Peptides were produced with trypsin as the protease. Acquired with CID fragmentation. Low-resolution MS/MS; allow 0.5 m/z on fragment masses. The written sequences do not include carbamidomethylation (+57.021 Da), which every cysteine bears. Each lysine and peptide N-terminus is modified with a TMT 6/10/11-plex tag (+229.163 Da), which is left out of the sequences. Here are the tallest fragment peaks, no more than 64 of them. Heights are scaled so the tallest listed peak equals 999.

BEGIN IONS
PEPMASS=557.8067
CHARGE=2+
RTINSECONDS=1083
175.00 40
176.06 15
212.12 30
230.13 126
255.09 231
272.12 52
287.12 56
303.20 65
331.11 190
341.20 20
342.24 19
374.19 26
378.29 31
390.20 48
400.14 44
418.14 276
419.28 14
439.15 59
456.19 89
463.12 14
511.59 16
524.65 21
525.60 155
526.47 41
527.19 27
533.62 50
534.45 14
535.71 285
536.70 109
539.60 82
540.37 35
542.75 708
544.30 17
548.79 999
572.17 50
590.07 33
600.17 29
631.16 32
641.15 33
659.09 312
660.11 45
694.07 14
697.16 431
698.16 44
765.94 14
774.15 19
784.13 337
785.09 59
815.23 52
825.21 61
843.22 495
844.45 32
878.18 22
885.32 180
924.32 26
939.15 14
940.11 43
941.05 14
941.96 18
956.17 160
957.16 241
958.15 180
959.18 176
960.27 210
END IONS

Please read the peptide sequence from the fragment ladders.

The precursor sits at m/z 557.8067 with charge 2+, so the neutral mass is 1113.599 Da.

y ladder as read from the C-terminus, with water plus a proton (19.018) as the base:
y1 175.00: +155.98 = R
y? 456.19: +281.19 = an unassigned stretch
y? 600.17: +143.98 = possibly G + S (order not shown)
y? 697.16: +96.99 = P
y? 784.13: +86.97 = S
From the final y ion to the full peptide (MH+): 330.48 = T with the terminal +229.16

From the N-terminus, the b series, with one proton (1.007) as its origin:
b1 331.11: +330.10 = T with the terminal +229.16
b2 418.14: +87.03 = S
b4 572.17: +154.03 = possibly G + P (order not shown)
b5 659.09: +86.92 = S
b7 843.22: +184.13 = possibly A + L/I, or P + S (order not shown)
MH+ minus water minus the last b ion: 253.38 = possibly P + R (order not shown)

From b 572.17, y 600.17 and the neutral mass: 56.73 = G
From b 843.22, y 175.00 and the neutral mass: 97.39 = P

Putting the steps together: TSPGS<gap 184.13>PR. This is not a full sequence.

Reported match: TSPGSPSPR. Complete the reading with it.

The gap of 184.13 is PS, calculated 184.085.
Its calculated mass is 1113.598 Da, and the precursor gives 1113.599.

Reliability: very strong, 99%
Annotated peaks: precursor-H2O++ 548.79 | b7+ 843.22 | y7+ 697.16 | y8+ 784.13 | b5+ 659.09 | b2+ 418.14 | y2-NH3+ 255.09 | b1+ 331.11 | y4+ 456.19 | a1+ 303.20 | b7-H2O+ 825.21 | y4-NH3+ 439.15 | y8+ 13C 785.09 | a7+ 815.23 | b4+ 572.17 | a2+ 390.20 | b5+ 13C 660.11 | y7+ 13C 698.16 | b2-H2O+ 400.14 | y1+ 175.00 | b5-H2O+ 641.15 | a5+ 631.16 | y6+ 600.17 | b2+ 13C 419.28